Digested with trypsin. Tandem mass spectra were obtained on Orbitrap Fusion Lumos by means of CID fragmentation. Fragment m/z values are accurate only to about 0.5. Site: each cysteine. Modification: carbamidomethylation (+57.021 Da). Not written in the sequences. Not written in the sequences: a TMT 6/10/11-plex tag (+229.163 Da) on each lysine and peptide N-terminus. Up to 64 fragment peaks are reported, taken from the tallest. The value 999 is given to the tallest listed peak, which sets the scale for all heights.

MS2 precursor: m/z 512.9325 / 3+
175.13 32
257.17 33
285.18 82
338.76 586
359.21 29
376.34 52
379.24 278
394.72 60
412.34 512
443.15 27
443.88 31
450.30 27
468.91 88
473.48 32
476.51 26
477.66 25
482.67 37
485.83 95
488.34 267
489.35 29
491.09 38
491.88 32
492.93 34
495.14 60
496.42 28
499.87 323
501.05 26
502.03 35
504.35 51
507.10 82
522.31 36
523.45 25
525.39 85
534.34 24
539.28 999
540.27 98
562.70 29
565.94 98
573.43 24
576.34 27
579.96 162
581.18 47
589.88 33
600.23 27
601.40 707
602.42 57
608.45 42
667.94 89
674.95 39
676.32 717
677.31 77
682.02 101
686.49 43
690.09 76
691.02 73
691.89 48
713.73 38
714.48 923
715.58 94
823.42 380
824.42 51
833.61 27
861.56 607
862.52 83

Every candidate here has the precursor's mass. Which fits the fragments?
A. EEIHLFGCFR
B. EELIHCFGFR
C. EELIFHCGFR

C

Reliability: 0.99
Annotated peaks: y1 (175.13) | y5^2+ (338.76) | b1 (359.21) | y3 (379.24) | y6^2+ (412.34) | y7^2+ (468.91) | b2 (488.34) | b2 isotope (489.35) | b6^2+ (499.87) | precursor-H2O^3+ (507.10) | y4-NH3 (522.31) | y8^2+ (525.39) | y4 (539.28) | y4 isotope (540.27) | a3 (573.43) | b7^2+ (579.96) | y9^2+ (589.88) | b3 (601.40) | b3 isotope (602.42) | b8^2+ (608.45) | y5 (676.32) | y5 isotope (677.31) | b9^2+ (682.02) | b4 (714.48) | b4 isotope (715.58) | y6 (823.42) | y6 isotope (824.42) | b5 (861.56) | b5 isotope (862.52)